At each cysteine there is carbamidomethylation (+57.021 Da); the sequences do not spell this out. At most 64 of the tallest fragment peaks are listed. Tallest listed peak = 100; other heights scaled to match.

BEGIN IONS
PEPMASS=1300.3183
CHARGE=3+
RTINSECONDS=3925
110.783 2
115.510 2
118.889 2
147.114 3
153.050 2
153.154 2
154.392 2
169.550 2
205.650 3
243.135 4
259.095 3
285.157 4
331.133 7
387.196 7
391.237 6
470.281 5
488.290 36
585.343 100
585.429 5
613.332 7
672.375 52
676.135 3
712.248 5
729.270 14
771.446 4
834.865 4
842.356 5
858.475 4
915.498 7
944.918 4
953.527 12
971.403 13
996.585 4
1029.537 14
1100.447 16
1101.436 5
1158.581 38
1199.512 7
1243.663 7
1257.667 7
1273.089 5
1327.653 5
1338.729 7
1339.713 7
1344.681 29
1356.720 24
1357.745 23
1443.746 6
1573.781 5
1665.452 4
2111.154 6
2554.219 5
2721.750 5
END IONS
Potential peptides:
- NLGLQSPFLSWLPDNSDAELEEVSVENGSVSPPPFK - 90%
PTMs: none
Chemical formula: C175H264N42O59
Theoretical neutral mass: 3897.8949 Da
Intensity explained: 70%
Bond coverage: 17 of 35
Observed mass: 3897.933 Da
Order not shown by the fragments: N1-G3, L4-S6, P7-W11, P13-E22, P34-F35
Ions assigned: 147.114 is y1 | 391.237 is y3 | 488.290 is y4 | 585.343 is y5 | 672.375 is y6 | 771.446 is y7 | 858.475 is y8 | 915.498 is y9 | 1029.537 is y10 | 1158.581 is y11 | 1257.667 is y12 | 1344.681 is y13 | 1443.746 is y14 | 285.157 is b3 | 613.332 is b6 | 1243.663 is b11 | 1356.720 is b12 | 470.281 is y4-H2O | 1327.653 is y13-NH3 | 953.527 is b9-NH3 | 1338.729 is b12-H2O | 1339.713 is b12-NH3 | 243.135 is int EL | 259.095 is int EE

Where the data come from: The sample is from Homo sapiens. Peptides were produced with trypsin as the protease. Fragment ions were generated by HCD.